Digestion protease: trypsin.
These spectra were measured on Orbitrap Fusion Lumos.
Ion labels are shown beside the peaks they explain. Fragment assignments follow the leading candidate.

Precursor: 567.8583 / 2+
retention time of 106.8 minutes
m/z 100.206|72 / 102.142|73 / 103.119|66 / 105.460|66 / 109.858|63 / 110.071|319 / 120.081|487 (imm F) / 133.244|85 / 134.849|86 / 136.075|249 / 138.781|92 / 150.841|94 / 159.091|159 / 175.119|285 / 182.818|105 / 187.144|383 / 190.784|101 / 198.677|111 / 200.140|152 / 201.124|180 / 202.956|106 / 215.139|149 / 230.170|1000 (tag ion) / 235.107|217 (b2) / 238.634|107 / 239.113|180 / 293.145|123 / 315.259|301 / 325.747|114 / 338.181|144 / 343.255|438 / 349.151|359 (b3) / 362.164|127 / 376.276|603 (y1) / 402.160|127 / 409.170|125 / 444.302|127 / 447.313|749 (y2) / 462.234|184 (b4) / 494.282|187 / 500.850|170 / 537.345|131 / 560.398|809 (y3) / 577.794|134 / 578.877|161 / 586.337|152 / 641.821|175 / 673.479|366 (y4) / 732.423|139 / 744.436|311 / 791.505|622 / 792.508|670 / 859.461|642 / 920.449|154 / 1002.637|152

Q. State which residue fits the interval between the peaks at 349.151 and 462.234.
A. Delta = 113.083; match: leucine or isoleucine (L/I) (residue mass 113.084).

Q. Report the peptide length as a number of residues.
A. It has 8 residues.

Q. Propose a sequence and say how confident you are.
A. SFNLIIAK[TMT6plex] (99%)

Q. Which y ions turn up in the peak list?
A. y1, y2, y3 and y4.

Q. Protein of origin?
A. Carnitine O-palmitoyltransferase 2, mitochondrial (CPT2, A0ABI7ZFI8), residues 393 to 400.

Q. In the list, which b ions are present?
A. b2, b3 and b4.